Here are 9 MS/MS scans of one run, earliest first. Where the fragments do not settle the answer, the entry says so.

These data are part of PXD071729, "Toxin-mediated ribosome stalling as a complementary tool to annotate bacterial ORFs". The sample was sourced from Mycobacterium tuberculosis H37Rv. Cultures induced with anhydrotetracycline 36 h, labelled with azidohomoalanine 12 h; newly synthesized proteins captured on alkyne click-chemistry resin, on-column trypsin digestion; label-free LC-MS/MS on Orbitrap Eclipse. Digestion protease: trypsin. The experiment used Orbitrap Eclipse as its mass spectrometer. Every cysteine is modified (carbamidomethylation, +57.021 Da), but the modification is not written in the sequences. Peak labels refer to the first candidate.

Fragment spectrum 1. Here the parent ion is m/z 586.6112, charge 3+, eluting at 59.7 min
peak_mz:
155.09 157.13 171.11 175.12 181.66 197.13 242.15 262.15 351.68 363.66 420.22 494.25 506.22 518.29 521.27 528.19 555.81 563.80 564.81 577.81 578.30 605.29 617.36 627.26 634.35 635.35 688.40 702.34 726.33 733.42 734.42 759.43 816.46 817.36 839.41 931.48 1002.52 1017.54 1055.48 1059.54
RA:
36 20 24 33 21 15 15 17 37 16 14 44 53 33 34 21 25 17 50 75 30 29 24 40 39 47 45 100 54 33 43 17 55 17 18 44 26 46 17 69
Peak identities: 702.34 (y6); 726.33 (b6); 506.22 (y4); 627.26 (b5); 351.68 (y6^2); 175.12 (y1); 605.29 (y5); 528.19 (b4); 839.41 (b7); 1055.48 (b9); 262.15 (y2); 817.36 (y7); 363.66 (b6^2)
ID: CETHVVITDPVDESR with an M+1 precursor
Reliability: 0.99
PTMs: only the fixed ones; Bonds covered: 10 of 14

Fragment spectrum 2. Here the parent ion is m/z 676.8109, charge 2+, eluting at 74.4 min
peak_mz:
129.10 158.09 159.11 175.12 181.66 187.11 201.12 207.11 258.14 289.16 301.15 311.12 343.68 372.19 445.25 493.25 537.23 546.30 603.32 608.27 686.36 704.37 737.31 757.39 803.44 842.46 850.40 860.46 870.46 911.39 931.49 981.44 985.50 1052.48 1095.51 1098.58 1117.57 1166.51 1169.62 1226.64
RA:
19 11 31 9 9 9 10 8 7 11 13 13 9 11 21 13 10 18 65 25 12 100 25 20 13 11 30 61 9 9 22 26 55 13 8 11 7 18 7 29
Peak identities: 159.11 (a2); 850.40 (y7); 981.44 (y8); 737.31 (y6); 608.27 (y5); 129.10 (y1-H2O); 1166.51 (y10); 1052.48 (y9); 301.15 (b3); 372.19 (b4); 537.23 (y4); 187.11 (b2)
ID: SVNAMLEAGW[+31.9898]DK
Reliability: 0.85
PTMs: dioxidation on W10; Bonds covered: 7 of 11

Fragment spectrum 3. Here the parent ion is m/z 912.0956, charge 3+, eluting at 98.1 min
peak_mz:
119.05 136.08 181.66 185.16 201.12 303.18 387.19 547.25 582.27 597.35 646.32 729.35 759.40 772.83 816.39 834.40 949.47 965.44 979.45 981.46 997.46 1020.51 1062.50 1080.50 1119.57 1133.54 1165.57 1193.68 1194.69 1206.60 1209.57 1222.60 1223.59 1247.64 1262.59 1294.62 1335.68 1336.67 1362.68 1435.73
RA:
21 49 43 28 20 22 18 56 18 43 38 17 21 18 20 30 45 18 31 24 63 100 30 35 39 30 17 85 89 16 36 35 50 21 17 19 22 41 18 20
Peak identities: 1020.51 (y9); 547.25 (y5); 136.08 (imm(Y)); 949.47 (y8); 1119.57 (y10); 646.32 (y6); 1209.57 (b12); 1080.50 (b11); 979.45 (b19-H2O^2); 1062.50 (b11-H2O); 834.40 (b9-H2O); 1247.64 (y12); 759.40 (y7); 1362.68 (y13); 772.83 (b15^2)
ID: LGNHANASSEVEYDGAVAW[+3.9949]LVGEEGR
Reliability: 0.40

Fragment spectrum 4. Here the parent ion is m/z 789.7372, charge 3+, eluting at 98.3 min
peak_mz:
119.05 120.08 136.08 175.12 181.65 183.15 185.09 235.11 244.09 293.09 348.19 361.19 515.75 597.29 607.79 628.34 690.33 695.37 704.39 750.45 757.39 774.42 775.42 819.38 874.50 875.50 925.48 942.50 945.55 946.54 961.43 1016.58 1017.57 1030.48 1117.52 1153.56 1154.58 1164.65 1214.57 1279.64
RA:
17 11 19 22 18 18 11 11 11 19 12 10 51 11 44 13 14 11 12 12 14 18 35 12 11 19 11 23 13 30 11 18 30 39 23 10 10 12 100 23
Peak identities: 1214.57 (y11); 515.75 (y9^2); 607.79 (y11^2); 1030.48 (y9); 775.42 (b8 M+1); 942.50 (b10); 1117.52 (y10); 175.12 (y1); 136.08 (imm(Y)); 774.42 (b8); 690.33 (y6); 757.39 (b8-NH3); 348.19 (b3); 819.38 (y7); 235.11 (b2); 925.48 (b10-NH3); 244.09 (NE internal); 185.09 (PS internal); 361.19 (y3)
ID: YALLNGAAPAPLPSPNELTDADR with an M+1 precursor
Reliability: 0.99
PTMs: none; Bonds covered: 11 of 22

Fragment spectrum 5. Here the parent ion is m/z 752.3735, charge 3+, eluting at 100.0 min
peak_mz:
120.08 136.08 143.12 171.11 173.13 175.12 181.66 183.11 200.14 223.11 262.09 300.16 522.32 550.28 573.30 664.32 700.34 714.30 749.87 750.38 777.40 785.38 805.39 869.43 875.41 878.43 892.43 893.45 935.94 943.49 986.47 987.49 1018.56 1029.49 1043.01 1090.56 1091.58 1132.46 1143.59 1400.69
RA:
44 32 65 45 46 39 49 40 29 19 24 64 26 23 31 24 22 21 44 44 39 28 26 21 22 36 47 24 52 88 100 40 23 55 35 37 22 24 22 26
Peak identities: 986.47 (y17^2); 143.12 (a2); 1029.49 (y8); 935.94 (y16^2); 892.43 (y7); 171.11 (b2); 749.87 (y13^2); 777.40 (y6); 175.12 (y1); 878.43 (y15^2); 1043.01 (y18^2); 805.39 (y14-NH3^2); 664.32 (y5); 550.28 (y4); 875.41 (y7-NH3); 700.34 (y12^2); 869.43 (y15-H2O^2)
ID: AVLTDEQVDAALHDLNGW[+3.9949]QR
Reliability: 0.85
PTMs: oxidation to kynurenine on W18; Bonds covered: 12 of 19

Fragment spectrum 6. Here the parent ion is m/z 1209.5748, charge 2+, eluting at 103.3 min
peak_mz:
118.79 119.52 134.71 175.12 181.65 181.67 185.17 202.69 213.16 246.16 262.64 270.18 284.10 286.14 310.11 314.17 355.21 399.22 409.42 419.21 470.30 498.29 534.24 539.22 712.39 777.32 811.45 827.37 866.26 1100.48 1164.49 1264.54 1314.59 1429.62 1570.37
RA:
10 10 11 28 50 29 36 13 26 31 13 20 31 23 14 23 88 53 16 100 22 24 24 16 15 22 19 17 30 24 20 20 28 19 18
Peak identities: 419.21 (y3); 355.21 (y3-CH4SO); 399.22 (b4); 185.17 (a2); 175.12 (y1); 213.16 (b2); 534.24 (y4); 498.29 (b5); 1100.48 (y10-CH4SO); 286.14 (VEG internal); 314.17 (LAE internal); 470.30 (a5); 777.32 (y7); 1164.49 (y10); 270.18 (GVL internal); 827.37 (y8-CH4SO)
ID: LVEGVLAEIDDVCLNGADDPM[+15.9949]R with an M+1 precursor
Reliability: 0.85
PTMs: oxidation on M21; Bonds covered: 8 of 21

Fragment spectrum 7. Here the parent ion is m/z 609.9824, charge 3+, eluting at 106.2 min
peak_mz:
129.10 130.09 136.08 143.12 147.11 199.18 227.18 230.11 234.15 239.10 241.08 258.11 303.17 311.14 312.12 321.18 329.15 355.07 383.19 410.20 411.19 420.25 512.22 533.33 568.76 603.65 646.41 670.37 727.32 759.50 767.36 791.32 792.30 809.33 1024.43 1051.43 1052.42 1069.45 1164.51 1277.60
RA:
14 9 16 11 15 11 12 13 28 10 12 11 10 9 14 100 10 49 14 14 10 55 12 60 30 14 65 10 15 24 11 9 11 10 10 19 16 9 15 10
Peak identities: 321.18 (y3); 646.41 (y6); 533.33 (y5); 420.25 (y4); 234.15 (y2); 759.50 (y7); 1051.43 (b9-H2O); 1052.42 (b9-NH3); 136.08 (imm(Y)); 147.11 (y1); 1164.51 (b10-H2O); 410.20 (b4-H2O); 129.10 (y1-H2O); 312.12 (b3-NH3); 230.11 (a2); 241.08 (b2-NH3); 227.18 (IL internal); 792.30 (b7-NH3); 199.18 (IL-CO internal); 258.11 (b2); 411.19 (b4-NH3); 329.15 (b3); 1277.60 (b11-H2O); 809.33 (b7); 303.17 (y3-H2O); 1069.45 (b9); 130.09 (y1-NH3); 791.32 (b7-H2O); 311.14 (b3-H2O)
ID: QEAVLEDPYILLVSSK, carrying an aluminium ion in place of three protons (+23.958 Da) at an undetermined site
Reliability: 0.90

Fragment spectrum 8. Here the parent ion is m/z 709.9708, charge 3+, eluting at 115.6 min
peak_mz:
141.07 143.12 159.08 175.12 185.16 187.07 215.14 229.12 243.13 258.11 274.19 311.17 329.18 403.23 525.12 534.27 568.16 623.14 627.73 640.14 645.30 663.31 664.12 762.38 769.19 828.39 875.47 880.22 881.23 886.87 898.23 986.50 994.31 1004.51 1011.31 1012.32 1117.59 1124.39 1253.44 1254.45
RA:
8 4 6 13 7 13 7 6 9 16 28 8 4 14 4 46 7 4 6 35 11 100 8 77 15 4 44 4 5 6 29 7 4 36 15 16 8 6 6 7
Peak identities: 663.31 (y5); 762.38 (y6); 534.27 (y4); 875.47 (y7); 1004.51 (y8); 640.14 (b6); 898.23 (b8); 274.19 (y2); 258.11 (b3); 1012.32 (b9 M+1); 1011.31 (b9); 769.19 (b7); 403.23 (y3); 175.12 (y1); 187.07 (b2); 645.30 (y5-H2O); 243.13 (EL internal); 1117.59 (y9); 1254.45 (b11 M+1); 986.50 (y8-H2O); 215.14 (EL-CO internal); 159.08 (a2); 1253.44 (b11); 1124.39 (b10); 229.12 (VE internal); 880.22 (b8-H2O); 525.12 (b5)
ID: ADAVDDEELLELVEMEVR, carrying an iron(III) ion in place of three protons (+52.911 Da) at an undetermined site
Reliability: 0.90

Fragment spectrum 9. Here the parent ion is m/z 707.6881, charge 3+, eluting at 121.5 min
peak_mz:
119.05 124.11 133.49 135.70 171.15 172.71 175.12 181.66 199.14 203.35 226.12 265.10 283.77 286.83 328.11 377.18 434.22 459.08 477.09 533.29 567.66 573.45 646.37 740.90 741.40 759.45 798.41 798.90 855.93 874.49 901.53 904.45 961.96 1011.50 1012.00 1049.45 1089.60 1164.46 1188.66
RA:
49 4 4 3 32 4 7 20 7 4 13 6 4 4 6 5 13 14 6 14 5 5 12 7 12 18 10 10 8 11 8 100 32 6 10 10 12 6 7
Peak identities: 904.45 (y16^2); 961.96 (y17^2); 171.15 (a2); 759.45 (y7); 533.29 (y5); 434.22 (y4); 646.37 (y6); 874.49 (y8); 1012.00 (y18^2 M+1); 798.41 (y14^2); 855.93 (y15^2); 740.90 (y13^2); 199.14 (b2); 175.12 (y1); 1011.50 (y18^2); 328.11 (DPD internal)
ID: VVDPDDIETLQDLIVGAMR with a sodium ion in place of a proton (+21.982 Da) (unlocalised)
Reliability: 0.90